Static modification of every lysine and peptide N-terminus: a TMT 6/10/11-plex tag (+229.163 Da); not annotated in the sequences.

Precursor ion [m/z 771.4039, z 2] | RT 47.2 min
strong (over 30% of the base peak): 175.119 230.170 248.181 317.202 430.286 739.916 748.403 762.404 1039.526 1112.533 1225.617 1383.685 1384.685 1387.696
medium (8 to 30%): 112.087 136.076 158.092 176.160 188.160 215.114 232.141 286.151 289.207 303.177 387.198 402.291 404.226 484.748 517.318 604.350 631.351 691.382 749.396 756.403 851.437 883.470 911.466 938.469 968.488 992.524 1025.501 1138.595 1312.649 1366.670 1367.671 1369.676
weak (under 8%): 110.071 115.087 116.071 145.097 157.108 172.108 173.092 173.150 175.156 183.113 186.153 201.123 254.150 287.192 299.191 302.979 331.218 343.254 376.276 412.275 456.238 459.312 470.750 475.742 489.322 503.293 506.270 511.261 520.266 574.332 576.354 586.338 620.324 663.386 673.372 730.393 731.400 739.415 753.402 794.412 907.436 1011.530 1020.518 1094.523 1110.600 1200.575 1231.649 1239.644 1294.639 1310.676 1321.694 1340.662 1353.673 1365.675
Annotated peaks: 175.12 (y1 +R), 232.14 (y2 +G), 303.18 (y3 +A), 404.23 (y4 +T), 503.29 (y5 +V), 574.33 (y6 +A), 631.35 (y7 +G), 794.41 (y8 +Y), 851.44 (y9 +G), 938.47 (y10 +S), 1025.50 (y11 +S), 1112.53 (y12 +S), 1225.62 (y13 +L), 317.20 (b1 +S), 430.29 (b2 +L), 517.32 (b3 +S), 604.35 (b4 +S), 691.38 (b5 +S), 748.40 (b6 +G), 911.47 (b7 +Y), 968.49 (b8 +G), 1039.53 (b9 +A), 1138.60 (b10 +V), 1239.64 (b11 +T), 1310.68 (b12 +A), 157.11 (y1-H2O), 158.09 (y1-NH3), 215.11 (y2-NH3), 286.15 (y3-NH3), 387.20 (y4-NH3), 1094.52 (y12-H2O), 412.28 (b2-H2O), 586.34 (b4-H2O), 673.37 (b5-H2O), 730.39 (b6-H2O), 289.21 (a1), 402.29 (a2), 489.32 (a3), 576.35 (a4), 663.39 (a5), 883.47 (a7), 1011.53 (a9), 1110.60 (a10), 762.40 (precursor-H2O^2), 145.10 (TA-CO internal), 173.09 (TA internal), 183.11 (LS-H2O internal), 201.12 (LS internal), 112.09 (imm. R-NH3), 136.08 (imm. Y), 230.17 (cleaved tag)
Assignment: SLSSSGYGAVTAGR (prob. 99%)
Modifications: only the fixed ones
Molecular formula: C62[13C]4H109N18[15N]O23
Share of listed intensity explained: 59%
Backbone bonds with an ion: 13 of 13
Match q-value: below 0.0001
Source protein: Smoothelin like 2 (SMTNL2, A0A3Q2H2M7)
Position in protein: 252-265
Species: Equus caballus

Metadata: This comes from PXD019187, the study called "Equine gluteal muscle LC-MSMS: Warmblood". Species: Equus caballus. Sample conditions: strain: Warmblood; material: gluteus medius muscle; mixed groups: myofibrillar myopathy and control horses in one TMT10 set; extract: RIPA buffer protein extract, tryptic peptides. For digestion, trypsin was used. Note that the instrument was Q Exactive HF.